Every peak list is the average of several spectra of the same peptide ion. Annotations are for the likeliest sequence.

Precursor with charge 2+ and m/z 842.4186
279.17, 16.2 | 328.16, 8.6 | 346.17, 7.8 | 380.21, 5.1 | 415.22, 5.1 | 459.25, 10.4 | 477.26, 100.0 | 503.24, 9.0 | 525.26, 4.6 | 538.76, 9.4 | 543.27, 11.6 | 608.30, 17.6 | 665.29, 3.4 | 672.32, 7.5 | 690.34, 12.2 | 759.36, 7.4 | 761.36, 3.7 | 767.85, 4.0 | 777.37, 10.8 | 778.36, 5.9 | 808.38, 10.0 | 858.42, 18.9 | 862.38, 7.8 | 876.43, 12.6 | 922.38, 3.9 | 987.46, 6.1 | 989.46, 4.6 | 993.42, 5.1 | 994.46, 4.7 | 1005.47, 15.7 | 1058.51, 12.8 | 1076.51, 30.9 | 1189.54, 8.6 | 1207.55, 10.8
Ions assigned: y2 = 279.17, y3 = 380.21, y4 = 477.26, y5 = 608.30, y7 = 808.38, b4 = 415.22, b5 = 543.27, b6 = 690.34, b7 = 777.37, b8 = 876.43, b9 = 1005.47, b10 = 1076.51, b11 = 1207.55, y4-H2O = 459.25, b5-H2O = 525.26, b6-H2O = 672.32, b7-H2O = 759.36, b8-H2O = 858.42, b9-H2O = 987.46, b10-H2O = 1058.51, b11-H2O = 1189.54, int. PTF-H2O = 328.16, int. PTF = 346.17, b7 isotope = 778.36
Peptide call: TIAEQFSVEAMPTFL [high, 99%]
Modifications: none
Elemental formula: C77H118N16O24S
Monoisotopic mass: 1682.8226 Da
Explained intensity: 87%
Bonds covered: 10 of 14

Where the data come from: organism=Zea mays. Note that fragmentation was by CID.